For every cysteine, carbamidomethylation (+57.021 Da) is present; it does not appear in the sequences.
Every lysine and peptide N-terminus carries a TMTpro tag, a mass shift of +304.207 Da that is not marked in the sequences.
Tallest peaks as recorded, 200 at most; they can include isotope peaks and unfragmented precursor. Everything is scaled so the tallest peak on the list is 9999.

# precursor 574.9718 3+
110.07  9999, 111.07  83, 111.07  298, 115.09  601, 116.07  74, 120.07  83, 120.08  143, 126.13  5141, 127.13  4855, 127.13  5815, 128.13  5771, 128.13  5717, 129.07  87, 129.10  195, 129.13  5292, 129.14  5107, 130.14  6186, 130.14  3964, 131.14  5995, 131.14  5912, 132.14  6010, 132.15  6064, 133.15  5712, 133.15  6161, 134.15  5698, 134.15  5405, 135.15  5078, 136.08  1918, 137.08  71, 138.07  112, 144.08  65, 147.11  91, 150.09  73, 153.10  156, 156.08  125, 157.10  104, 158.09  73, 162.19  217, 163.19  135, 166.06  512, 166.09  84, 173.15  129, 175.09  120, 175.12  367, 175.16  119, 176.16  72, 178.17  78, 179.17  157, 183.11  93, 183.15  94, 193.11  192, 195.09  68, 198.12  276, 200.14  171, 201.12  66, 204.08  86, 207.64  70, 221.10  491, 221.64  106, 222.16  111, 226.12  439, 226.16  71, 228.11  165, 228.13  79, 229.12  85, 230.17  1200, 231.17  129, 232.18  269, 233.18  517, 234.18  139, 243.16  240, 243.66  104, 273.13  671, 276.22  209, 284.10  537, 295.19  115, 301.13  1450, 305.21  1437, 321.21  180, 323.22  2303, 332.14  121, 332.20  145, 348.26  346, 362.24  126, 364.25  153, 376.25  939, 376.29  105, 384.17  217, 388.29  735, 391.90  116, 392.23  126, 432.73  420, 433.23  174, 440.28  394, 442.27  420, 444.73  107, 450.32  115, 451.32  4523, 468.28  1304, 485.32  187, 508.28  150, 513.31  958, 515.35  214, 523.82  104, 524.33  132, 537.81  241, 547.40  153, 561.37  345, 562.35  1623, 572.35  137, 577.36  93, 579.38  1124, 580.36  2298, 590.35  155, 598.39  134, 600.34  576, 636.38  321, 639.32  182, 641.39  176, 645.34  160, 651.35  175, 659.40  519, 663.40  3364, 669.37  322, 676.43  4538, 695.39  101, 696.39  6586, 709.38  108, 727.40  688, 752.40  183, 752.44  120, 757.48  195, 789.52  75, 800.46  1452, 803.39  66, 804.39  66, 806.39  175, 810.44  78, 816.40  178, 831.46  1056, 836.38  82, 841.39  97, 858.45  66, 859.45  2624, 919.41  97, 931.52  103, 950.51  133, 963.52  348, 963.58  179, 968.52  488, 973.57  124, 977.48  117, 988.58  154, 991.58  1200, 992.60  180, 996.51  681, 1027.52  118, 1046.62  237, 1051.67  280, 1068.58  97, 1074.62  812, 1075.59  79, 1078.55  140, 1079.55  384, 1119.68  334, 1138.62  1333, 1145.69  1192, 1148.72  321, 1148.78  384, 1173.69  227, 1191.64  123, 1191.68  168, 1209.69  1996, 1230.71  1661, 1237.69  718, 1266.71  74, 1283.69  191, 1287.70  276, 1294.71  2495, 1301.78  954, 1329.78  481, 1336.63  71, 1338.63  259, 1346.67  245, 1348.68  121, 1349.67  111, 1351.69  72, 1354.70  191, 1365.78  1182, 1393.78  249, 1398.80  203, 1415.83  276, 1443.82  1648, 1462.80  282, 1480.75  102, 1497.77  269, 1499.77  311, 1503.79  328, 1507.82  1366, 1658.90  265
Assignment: YLDYHM[+15.9949]EK (prob. 99%)
Theoretical neutral mass: 1721.8944 Da
Precursor mass error: -0.5 ppm
Matched intensity: 72%
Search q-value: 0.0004
Protein: Arsenite methyltransferase (AS3MT, Q9HBK9)
What each peak is: y(1) 451.32, y(1)++ 226.16, y(2) 580.36, y(3) 727.40, y(4)++ 432.73, y(5) 1027.52, b(1) 468.28, b(3) 696.39, b(4) 859.45, b(5) 996.51, y(2)-H2O 562.35, y(3)-CH4SO 663.40, y(3)-H2O 709.38, y(4)-CH4SO 800.46, y(5)-CH4SO 963.52, y(6)-CH4SO 1078.55, y(7)-CH4SO 1191.64, b(6)-CH4SO 1079.55, a(1) 440.28, a(4) 831.46, a(5) 968.52, Imm-H 110.07, Imm-Y 136.08, whole tag 305.21, reporter 126.13, reporter 127.13, reporter 127.13, reporter 128.13, reporter 128.13, reporter 129.13, reporter 129.14, reporter 130.14, reporter 130.14, reporter 131.14, reporter 131.14, reporter 132.14, reporter 132.15, reporter 133.15, reporter 133.15, reporter 134.15, reporter 134.15, reporter 135.15, Imm-H iso1 111.07, Imm-Y iso1 137.08, y(4)++ iso1 433.23

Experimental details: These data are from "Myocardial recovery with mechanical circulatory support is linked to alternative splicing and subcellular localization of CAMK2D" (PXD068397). Source species: Homo sapiens. Enzymatic digestion was performed using trypsin. Acquisition was done on Q Exactive HF-X. Charge deconvolution was applied to those fragments whose charge was readable.